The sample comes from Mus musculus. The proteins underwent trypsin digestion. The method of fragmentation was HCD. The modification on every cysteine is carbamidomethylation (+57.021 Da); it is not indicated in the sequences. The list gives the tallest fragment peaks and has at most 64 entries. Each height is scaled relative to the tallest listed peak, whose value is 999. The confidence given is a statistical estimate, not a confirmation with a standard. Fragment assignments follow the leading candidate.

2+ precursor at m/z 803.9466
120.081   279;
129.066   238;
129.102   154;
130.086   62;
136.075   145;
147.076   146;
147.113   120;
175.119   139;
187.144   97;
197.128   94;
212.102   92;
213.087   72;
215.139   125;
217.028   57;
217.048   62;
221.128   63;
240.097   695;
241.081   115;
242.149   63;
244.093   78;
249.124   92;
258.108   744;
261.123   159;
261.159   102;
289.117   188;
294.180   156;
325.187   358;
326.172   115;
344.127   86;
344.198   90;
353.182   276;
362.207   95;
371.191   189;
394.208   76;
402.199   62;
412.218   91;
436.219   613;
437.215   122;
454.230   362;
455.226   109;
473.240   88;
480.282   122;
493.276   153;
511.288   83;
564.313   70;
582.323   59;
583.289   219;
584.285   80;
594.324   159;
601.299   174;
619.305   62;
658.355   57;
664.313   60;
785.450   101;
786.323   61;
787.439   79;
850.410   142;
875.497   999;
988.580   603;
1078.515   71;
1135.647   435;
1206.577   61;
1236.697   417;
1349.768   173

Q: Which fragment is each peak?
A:
Imm-F	120.081
y1-18	129.102
y1-17	130.086
y1	147.113
internal LT-28	187.144
internal LT-18	197.128
internal LT	215.139
internal TF-28	221.128
b2-18	240.097
b2-17	241.081
internal QL	242.149
internal TF	249.124
b2	258.108
internal FL	261.159
y2	294.180
internal PLN	325.187
internal LTF-18	344.198
b3-18	353.182
internal LTF	362.207
b3	371.191
internal PLNS	412.218
b4-18	454.230
y4	480.282
internal PLNSV	511.288
y5	594.324
b5-18	601.299
b5	619.305
internal PLNSVF	658.355
y7-17	787.439
y8	875.497
y9	988.580
y10	1135.647
y11	1236.697
y12	1349.768

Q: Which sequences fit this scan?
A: EQLTFLAPLNSVFK (0.99)

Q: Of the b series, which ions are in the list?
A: b2, b3 and b5.